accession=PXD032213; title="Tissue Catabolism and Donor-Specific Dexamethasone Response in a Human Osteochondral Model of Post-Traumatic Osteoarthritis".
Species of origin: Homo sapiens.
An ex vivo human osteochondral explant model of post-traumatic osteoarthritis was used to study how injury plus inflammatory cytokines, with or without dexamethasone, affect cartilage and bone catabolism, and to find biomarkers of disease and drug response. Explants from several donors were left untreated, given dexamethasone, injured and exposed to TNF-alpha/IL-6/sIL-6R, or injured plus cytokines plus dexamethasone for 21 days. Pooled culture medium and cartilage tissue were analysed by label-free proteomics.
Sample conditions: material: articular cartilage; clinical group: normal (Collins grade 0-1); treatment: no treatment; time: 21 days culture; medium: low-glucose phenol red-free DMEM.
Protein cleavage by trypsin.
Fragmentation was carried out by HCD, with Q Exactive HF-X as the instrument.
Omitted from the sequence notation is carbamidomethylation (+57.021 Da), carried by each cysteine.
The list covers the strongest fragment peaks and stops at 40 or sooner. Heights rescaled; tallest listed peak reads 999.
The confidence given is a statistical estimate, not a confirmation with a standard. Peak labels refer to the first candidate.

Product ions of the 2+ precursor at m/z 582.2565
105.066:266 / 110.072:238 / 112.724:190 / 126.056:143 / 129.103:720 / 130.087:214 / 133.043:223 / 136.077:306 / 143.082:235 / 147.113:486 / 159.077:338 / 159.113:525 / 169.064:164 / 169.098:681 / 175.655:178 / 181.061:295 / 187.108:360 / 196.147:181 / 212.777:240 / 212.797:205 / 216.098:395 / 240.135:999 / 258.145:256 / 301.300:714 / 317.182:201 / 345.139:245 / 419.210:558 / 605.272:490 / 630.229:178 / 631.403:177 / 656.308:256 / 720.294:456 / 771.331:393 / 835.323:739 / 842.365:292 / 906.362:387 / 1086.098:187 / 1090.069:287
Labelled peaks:
419.210  y3 +PM(+15.99)R
605.272  y5 +GE
720.294  y6 +N(+0.98)
835.323  y7 +D
906.362  y8 +A
187.108  b2 +VS
258.145  b3 +A
842.365  b9
771.331  y7-CH4SO
169.098  b2-H2O
240.135  b3-H2O
159.113  a2
143.082  AA internal
159.077  SA internal
345.139  SAAD internal
Best candidate: VSAADN(+0.98)GEPM(+15.99)R
ID confidence: likely
Not ruled out: VSAADN(+0.98)GEP(+15.99)MR (unlikely)
Source protein: Cartilage intermediate layer protein 1 (CILP, O75339) | Residues: 496-506 | Protein's organism: Homo sapiens | Precursor neutral mass: 1162.498 Da